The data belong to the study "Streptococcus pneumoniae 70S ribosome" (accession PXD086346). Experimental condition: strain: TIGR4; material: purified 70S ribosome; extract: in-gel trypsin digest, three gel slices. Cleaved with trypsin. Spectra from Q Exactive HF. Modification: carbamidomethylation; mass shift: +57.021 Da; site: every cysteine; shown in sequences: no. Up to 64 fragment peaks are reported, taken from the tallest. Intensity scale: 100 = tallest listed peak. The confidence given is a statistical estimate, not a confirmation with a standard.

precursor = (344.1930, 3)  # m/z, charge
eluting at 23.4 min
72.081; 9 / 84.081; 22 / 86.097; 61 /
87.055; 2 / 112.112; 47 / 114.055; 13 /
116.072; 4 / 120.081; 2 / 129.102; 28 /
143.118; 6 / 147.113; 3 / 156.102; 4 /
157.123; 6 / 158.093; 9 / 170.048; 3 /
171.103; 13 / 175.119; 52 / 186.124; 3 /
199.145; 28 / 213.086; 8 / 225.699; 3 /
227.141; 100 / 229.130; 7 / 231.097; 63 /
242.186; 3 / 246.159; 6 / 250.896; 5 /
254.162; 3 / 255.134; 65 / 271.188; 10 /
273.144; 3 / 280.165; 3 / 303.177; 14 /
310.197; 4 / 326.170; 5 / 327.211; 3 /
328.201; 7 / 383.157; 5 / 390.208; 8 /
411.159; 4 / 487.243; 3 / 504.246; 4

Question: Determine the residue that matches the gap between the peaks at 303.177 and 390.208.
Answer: The distance between the peaks is 87.031, which fits the residue mass of serine (S), 87.032.

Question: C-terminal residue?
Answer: R (arginine).

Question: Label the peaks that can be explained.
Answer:
- 72.081: imm. V
- 84.081: imm. K-NH3
- 86.097: imm. L/I
- 87.055: imm. N
- 158.093: y1-NH3
- 175.119: y1
- 229.130: y2-NH3
- 242.186: b2
- 246.159: y2
- 303.177: y3
- 390.208: y4
- 504.246: y5

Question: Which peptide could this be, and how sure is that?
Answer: LKVADNSGAR
Est. probability: 99%

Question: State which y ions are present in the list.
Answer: y1, y2, y3, y4 and y5.

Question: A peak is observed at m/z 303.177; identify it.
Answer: mz=303.177; ion=y3; description=the last 3 residues (GAR), charge 1+

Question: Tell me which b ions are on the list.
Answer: b2.

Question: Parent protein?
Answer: Large ribosomal subunit protein uL14 (rplN, P0A473), residues 8 to 17.